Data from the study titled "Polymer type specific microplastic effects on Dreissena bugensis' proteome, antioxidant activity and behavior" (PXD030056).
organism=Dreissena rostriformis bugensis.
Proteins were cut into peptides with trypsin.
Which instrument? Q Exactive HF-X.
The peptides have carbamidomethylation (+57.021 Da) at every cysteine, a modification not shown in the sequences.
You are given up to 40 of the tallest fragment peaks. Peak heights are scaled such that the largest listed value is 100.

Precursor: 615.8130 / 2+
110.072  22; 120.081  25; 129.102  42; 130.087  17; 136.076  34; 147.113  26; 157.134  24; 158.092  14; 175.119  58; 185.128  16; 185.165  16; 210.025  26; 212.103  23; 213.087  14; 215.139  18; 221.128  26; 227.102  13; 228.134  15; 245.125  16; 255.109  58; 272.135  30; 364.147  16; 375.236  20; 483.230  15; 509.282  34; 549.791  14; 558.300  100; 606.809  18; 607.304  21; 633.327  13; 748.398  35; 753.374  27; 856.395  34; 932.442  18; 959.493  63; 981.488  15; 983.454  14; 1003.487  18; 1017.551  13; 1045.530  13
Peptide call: DRPNPFEISR
Estimated confidence: secure
Modifications: none
Formula: C53H83N17O17
Calculated mass: 1229.6153 Da
Backbone bonds with an ion: 5 of 9
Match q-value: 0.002
Cleavage: one end was not made by the enzyme
Order not fixed by the main ion series: P3-N4, P5-E7, I8-S9
Marked peaks:
558.300	y9++
959.493	y8
255.109	b2-NH3
175.119	y1
748.398	y6
856.395	b7
272.135	b2
120.081	imm. F
212.103	PN internal
607.304	precursor-NH3++
375.236	y3
606.809	precursor-H2O++
245.125	y2-NH3
483.230	b4
158.092	y1-NH3
549.791	y9-NH3++